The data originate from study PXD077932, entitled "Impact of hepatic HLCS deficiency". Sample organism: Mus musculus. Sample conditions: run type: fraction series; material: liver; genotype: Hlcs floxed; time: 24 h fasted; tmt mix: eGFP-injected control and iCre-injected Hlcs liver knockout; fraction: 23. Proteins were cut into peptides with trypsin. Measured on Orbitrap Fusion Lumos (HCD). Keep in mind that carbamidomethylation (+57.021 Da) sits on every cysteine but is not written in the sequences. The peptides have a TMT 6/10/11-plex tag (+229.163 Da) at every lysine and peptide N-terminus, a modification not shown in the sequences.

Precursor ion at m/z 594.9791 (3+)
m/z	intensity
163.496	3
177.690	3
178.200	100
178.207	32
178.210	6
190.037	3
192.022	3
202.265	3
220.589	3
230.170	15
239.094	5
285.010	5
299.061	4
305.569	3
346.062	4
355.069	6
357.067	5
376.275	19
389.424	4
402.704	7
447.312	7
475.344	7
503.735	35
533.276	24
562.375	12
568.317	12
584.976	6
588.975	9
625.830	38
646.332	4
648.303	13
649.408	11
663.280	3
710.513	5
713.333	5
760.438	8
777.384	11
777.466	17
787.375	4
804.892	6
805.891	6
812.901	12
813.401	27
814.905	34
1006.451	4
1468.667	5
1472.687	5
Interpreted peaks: 376.275 = y1+ | 475.344 = y2+ | 562.375 = y3+ | 649.408 = y4+ | 777.466 = y5+ | 568.317 = y8++ | 625.830 = y9++ | 533.276 = b3+ | 648.303 = b4+ | 402.704 = b5++ | 503.735 = b7++ | 760.438 = y5-NH3+ | 787.375 = b5-NH3+ | 588.975 = parent-H2O+++ | 230.170 = whole tag
Top candidate: STDDRSDQSSVK
Match confidence: high
Other candidates: -
Mods: only the fixed ones
Elemental formula: C66[13C]8H125N19[15N]2O29
Mass error: -0.4 ppm
Backbone bonds with an ion: 8 of 11
Species: Mus musculus
Observed mass: 1781.915 Da
Stretches of unproven order: S1-D3, S6-D7